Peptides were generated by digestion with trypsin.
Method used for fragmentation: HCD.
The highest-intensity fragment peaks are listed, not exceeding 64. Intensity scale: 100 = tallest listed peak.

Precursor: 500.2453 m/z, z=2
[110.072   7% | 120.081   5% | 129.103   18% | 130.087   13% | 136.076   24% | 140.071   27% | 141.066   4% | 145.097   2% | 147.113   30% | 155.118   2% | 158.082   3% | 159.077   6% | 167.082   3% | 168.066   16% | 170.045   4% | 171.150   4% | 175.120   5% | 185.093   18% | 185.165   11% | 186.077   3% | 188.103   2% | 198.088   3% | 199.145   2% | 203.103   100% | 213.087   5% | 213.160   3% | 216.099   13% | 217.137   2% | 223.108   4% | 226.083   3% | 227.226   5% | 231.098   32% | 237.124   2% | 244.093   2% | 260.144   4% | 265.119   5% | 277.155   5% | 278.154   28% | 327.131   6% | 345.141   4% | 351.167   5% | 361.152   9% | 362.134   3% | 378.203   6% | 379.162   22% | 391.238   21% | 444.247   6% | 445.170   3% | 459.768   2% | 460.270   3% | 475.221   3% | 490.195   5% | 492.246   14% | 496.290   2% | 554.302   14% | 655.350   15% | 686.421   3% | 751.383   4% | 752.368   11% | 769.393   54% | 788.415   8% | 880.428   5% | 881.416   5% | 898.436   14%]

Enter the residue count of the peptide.
The peptide is 8 residues long.

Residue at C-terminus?
Lysine [K].

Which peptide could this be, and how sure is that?
1. TENTYLMK: very high

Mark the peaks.
203.103 → a2
769.393 → y6
231.098 → b2
147.113 → y1
278.154 → y2
136.076 → immonium Y
379.162 → int. NTY
391.238 → y3
129.103 → y1-H2O
655.350 → y5
492.246 → int. NTYL
554.302 → y4
898.436 → y7
130.087 → y1-NH3
216.099 → int. NT
752.368 → y6-NH3
361.152 → int. NTY-H2O
327.131 → b3-H2O
378.203 → int. TYL
265.119 → int. TY
880.428 → y7-H2O
213.087 → b2-H2O
881.416 → y7-NH3
277.155 → int. YL
345.141 → b3
260.144 → y2-H2O
751.383 → y6-H2O
198.088 → int. NT-H2O
226.083 → int. EN-H2O
237.124 → int. TY-CO
188.103 → int. NT-CO
244.093 → int. EN